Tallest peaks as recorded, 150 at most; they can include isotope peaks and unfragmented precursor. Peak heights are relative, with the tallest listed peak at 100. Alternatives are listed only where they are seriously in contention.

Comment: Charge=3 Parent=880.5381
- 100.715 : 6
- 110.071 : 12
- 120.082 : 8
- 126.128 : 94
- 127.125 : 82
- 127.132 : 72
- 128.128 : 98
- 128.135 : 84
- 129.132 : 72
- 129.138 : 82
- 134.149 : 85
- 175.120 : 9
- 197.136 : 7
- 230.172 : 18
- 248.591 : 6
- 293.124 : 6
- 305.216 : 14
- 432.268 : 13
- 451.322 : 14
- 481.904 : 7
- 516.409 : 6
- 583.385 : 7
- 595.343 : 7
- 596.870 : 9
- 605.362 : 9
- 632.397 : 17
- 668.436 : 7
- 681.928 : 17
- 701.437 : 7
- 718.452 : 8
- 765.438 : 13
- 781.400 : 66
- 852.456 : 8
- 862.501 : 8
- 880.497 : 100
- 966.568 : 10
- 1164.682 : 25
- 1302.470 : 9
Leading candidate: [TMTpro]-WK[TMTpro]TPAAVLPTPVAVSQPIR
Estimated confidence: 90%
Modified residues: a TMTpro tag on the N-terminus and a TMTpro tag on K2
Molecular formula: C111[13C]14H205N27[15N]4O30
Calculated mass: 2638.5820 Da
Mass error: +4.0 ppm
Bond coverage: 6 of 18
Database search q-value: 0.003
From protein: Afadin (Afdn, Q9QZQ1)
Protein positions: 1343-1361
Taxon: Mus musculus
Observed mass: 2638.592 Da
Assignments:
ion	m/z
reporter	126.128
reporter	127.125
reporter	127.132
reporter	128.128
reporter	128.135
reporter	129.132
reporter	129.138
reporter	134.149
y1	175.120
whole tag	305.216
b5^2	596.870
b6^2	632.397
b7^2	681.928
y9	966.568
y11	1164.682

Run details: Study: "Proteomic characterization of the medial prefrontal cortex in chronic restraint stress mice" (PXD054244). The material is from Mus musculus. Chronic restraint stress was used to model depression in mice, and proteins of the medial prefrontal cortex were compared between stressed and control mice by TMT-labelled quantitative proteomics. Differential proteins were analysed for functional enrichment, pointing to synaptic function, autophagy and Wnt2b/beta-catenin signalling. Recorded for this sample: material: medial prefrontal cortex. Protein digestion was performed with trypsin. Recorded on Orbitrap Fusion Lumos.